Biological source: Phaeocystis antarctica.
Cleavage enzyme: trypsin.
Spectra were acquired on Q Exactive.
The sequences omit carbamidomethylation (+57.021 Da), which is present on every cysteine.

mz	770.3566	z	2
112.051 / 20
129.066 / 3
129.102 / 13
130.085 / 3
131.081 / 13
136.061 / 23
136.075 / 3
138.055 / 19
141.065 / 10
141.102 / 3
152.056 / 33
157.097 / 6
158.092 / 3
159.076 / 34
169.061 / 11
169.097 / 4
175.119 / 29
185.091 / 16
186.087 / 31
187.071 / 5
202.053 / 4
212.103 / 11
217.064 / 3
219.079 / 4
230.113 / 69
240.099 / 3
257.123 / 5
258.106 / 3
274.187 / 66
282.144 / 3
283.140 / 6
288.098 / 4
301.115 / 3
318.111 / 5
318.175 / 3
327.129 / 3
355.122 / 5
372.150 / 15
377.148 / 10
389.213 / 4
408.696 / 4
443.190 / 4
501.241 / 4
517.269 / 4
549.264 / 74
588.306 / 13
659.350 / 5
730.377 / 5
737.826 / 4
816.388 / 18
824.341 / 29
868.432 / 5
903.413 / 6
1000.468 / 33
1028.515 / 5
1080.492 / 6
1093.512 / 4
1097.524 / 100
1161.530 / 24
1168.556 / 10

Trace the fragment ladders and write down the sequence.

The precursor m/z of 770.3566 at charge 2+ translates to a neutral mass of 1538.699 Da.

y series | from C-terminus | start H2O + H+ (19.018):
y1 175.119: +156.101 = R
y2 274.187: +99.068 = V
y3 389.213: +115.026 = D
y? 816.388: +427.175 = a gap, left open
y? 903.413: +87.025 = S
y? 1000.468: +97.055 = P
y? 1097.524: +97.056 = P
y? 1168.556: +71.032 = A
The last y ion falls 371.15 short of MH+, which corresponds to a gap, left open

For the b series, read from the N-terminus and start from a proton (1.007):
b2 186.087: +185.080 = tentatively A + N, or G + Q, order unknown
b3 257.123: +71.036 = A
b4 372.150: +115.027 = D
b5 443.190: +71.040 = A

What the steps support is <gap 185.080>ADAPPS<gap 427.175>DVR; they leave the rest open.

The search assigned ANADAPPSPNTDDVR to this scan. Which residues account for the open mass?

AN accounts for the 185.080 gap (calc. 185.080).
PNTD accounts for the 427.175 gap (calc. 427.170).
Its calculated mass is 1538.696 Da, and the precursor gives 1538.699.

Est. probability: 0.99
Matched peaks: [(175.119, "y1"), (274.187, "y2"), (389.213, "y3"), (816.388, "y7"), (408.696, "y7^2+"), (903.413, "y8"), (1000.468, "y9"), (1097.524, "y10"), (549.264, "y10^2+"), (1168.556, "y11"), (186.087, "b2"), (257.123, "b3"), (372.150, "b4"), (443.190, "b5"), (1080.492, "y10-NH3"), (169.061, "b2-NH3"), (240.099, "b3-NH3"), (355.122, "b4-NH3"), (158.092, "a2"), (141.102, "internal AP-CO"), (157.097, "internal PS-CO"), (159.076, "internal AD-CO"), (169.097, "internal AP"), (185.091, "internal PS"), (187.071, "internal AD"), (212.103, "internal PN"), (258.106, "internal ADA"), (282.144, "internal PPS"), (301.115, "internal NAD")]